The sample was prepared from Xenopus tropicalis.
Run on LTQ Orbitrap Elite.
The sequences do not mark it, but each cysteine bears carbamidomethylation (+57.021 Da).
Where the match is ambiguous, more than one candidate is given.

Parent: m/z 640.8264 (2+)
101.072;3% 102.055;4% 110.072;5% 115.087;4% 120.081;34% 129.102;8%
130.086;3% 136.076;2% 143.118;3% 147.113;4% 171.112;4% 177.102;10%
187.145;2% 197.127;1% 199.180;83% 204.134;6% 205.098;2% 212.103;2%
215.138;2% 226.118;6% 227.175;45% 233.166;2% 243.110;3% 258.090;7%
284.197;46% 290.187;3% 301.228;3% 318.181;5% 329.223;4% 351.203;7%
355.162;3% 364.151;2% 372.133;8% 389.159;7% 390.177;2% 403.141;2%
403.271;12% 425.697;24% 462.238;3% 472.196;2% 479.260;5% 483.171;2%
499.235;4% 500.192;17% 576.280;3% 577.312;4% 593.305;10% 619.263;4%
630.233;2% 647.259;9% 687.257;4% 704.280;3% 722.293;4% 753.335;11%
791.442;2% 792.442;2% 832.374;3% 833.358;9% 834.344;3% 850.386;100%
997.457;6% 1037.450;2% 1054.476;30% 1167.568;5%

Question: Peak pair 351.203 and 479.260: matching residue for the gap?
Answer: The observed gap, 128.057, agrees with the residue mass of glutamine (Q), 128.059.

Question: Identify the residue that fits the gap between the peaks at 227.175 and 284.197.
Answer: Observed 57.022, residue mass 57.021, matched to glycine (G).

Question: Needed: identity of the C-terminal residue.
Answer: Lysine [K].

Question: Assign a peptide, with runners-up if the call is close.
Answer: ILGFPCNQFGK
Confidence: 0.99

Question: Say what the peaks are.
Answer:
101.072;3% [imm. Q] 102.055;4% [unknown] 110.072;5% [unknown] 115.087;4% [unknown] 120.081;34% [imm. F] 129.102;8% [y1-H2O]
130.086;3% [y1-NH3] 136.076;2% [unknown] 143.118;3% [LG-CO internal] 147.113;4% [y1] 171.112;4% [LG internal] 177.102;10% [GF-CO internal]
187.145;2% [unknown] 197.127;1% [unknown] 199.180;83% [a2] 204.134;6% [y2] 205.098;2% [GF internal] 212.103;2% [unknown]
215.138;2% [unknown] 226.118;6% [unknown] 227.175;45% [b2] 233.166;2% [unknown] 243.110;3% [NQ internal] 258.090;7% [PC internal]
284.197;46% [b3] 290.187;3% [unknown] 301.228;3% [unknown] 318.181;5% [LGF internal] 329.223;4% [unknown] 351.203;7% [y3]
355.162;3% [unknown] 364.151;2% [unknown] 372.133;8% [PCN internal] 389.159;7% [unknown] 390.177;2% [NQF internal] 403.141;2% [CNQ internal]
403.271;12% [unknown] 425.697;24% [y7²⁺] 462.238;3% [y4-NH3] 472.196;2% [unknown] 479.260;5% [y4] 483.171;2% [unknown]
499.235;4% [y8²⁺] 500.192;17% [PCNQ internal] 576.280;3% [y5-NH3] 577.312;4% [unknown] 593.305;10% [y5] 619.263;4% [unknown]
630.233;2% [unknown] 647.259;9% [PCNQF internal] 687.257;4% [unknown] 704.280;3% [PCNQFG internal] 722.293;4% [unknown] 753.335;11% [y6]
791.442;2% [unknown] 792.442;2% [unknown] 832.374;3% [unknown] 833.358;9% [y7-NH3] 834.344;3% [unknown] 850.386;100% [y7]
997.457;6% [y8] 1037.450;2% [y9-NH3] 1054.476;30% [y9] 1167.568;5% [y10]